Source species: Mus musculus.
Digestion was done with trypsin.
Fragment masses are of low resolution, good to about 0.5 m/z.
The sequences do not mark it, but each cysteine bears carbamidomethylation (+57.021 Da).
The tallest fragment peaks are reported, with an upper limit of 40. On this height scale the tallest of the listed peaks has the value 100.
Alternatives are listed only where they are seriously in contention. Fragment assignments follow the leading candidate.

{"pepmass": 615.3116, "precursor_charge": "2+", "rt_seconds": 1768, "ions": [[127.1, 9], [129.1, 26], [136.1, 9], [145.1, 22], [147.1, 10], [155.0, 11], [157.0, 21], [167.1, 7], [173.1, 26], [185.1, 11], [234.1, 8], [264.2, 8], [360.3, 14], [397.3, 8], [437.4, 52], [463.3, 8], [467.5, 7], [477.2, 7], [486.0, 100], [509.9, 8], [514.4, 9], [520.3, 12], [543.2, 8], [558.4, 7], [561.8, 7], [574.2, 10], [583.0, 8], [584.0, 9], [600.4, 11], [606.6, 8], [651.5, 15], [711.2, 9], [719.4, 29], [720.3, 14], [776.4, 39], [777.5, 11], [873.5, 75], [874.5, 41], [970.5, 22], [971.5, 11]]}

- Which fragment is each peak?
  {"147.1": "y1 +K", "234.1": "y2 +S", "397.3": "y3 +Y", "719.4": "y6 +PPQ", "360.3": "y6++", "776.4": "y7 +G", "873.5": "y8 +P", "437.4": "y8++", "970.5": "y9 +P", "486.0": "y9++", "173.1": "b2 +TA", "129.1": "y1-H2O", "520.3": "y10-H2O++", "155.0": "b2-H2O", "145.1": "a2", "136.1": "imm Y", "720.3": "y6 iso1", "777.5": "y7 iso1", "874.5": "y8 iso1", "971.5": "y9 iso1"}

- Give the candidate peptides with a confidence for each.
    TASPPGPPQYSK (prob. 99%)